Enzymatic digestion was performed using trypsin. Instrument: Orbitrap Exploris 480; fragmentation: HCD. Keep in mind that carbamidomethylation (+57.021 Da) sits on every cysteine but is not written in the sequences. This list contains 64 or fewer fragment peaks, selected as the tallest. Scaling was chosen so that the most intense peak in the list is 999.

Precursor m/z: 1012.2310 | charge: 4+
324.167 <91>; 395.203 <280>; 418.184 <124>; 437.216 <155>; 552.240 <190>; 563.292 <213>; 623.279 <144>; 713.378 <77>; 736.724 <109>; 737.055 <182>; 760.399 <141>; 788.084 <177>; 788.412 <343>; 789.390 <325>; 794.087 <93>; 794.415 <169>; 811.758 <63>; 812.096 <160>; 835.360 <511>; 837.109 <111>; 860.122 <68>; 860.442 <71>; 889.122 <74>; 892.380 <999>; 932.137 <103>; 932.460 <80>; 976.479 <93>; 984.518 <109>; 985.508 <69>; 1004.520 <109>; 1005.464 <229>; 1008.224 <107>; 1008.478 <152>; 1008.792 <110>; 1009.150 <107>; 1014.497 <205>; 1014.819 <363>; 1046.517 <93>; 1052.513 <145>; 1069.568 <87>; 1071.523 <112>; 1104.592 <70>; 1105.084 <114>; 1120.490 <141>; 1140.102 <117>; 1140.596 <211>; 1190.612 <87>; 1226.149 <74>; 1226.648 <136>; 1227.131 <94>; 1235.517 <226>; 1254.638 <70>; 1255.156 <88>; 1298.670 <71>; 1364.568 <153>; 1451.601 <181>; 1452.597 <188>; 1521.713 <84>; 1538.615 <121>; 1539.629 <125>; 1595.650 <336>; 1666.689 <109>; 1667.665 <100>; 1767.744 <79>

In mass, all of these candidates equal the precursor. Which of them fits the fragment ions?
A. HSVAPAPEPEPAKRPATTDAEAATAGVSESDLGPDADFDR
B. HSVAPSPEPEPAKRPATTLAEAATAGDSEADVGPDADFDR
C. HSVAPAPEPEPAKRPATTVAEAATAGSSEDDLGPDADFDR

Pick C, HSVAPAPEPEPAKRPATTVAEAATAGSSEDDLGPDADFDR.

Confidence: very strong
Marked peaks: y8+ at 892.38; y7+ at 835.36; y15+ at 1595.65; b8+ at 789.39; b4+ at 395.20; y9+ at 1005.46; y11+ at 1235.52; b6+ at 563.29; b23++ iso1 at 1140.60; b31+++ at 1014.50; y4+ at 552.24; y13+ iso1 at 1452.60; b22+++ iso1 at 737.06; y13+ at 1451.60; b24+++ iso1 at 794.42; y3+ at 437.22; y12+ at 1364.57; y5+ at 623.28; b23+++ at 760.40; y10+ at 1120.49; b25++ iso1 at 1226.65; y14+ iso1 at 1539.63; y7++ at 418.18; y14+ at 1538.62; b23++ at 1140.10; b22++ iso1 at 1105.08; y16+ at 1666.69; b20++ at 1004.52; b22+++ at 736.72; b24+++ at 794.09; b3+ at 324.17; b24++ at 1190.61; y17+ at 1767.74; b25++ at 1226.15; b17-NH3++ at 860.44; b22++ at 1104.59; b26++ at 1254.64